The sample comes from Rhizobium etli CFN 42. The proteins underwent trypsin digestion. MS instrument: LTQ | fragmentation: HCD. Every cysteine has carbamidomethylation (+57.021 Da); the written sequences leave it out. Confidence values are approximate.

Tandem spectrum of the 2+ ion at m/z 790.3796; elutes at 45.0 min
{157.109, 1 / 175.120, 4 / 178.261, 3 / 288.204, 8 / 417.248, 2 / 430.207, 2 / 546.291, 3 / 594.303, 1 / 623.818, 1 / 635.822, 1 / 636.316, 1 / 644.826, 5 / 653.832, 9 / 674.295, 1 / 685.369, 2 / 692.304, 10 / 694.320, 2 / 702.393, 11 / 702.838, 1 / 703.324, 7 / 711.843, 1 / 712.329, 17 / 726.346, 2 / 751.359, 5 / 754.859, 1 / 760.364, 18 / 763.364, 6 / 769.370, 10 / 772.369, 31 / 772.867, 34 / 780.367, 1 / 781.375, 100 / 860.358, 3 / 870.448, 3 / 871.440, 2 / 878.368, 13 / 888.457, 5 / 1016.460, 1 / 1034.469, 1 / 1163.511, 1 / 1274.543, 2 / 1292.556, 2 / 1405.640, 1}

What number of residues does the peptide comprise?
Length: 13 residues.

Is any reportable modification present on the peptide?
Negative.

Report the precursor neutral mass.
Using (m/z − 1.00728) × 2, the mass is 1578.745 Da.

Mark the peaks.
175.120  y1
288.204  y2
417.248  y3
546.291  y4
702.393  y5
888.457  y7
653.832  y10(2+)
754.859  y12(2+)
430.207  b4
692.304  b6
878.368  b8
1034.469  b9
1163.511  b10
1292.556  b11
1405.640  b12
703.324  b12(2+)
157.109  y1-H2O
685.369  y5-NH3
870.448  y7-H2O
644.826  y10-H2O(2+)
702.838  y11-NH3(2+)
674.295  b6-H2O
860.358  b8-H2O
1016.460  b9-H2O
1274.543  b11-H2O
694.320  b12-H2O(2+)
781.375  precursor-H2O(2+)

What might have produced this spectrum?
ASDRFDADREELR
Estimated probability: 0.99

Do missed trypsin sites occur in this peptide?
The missed-cleavage count is 2, with no cut after R4 and R9.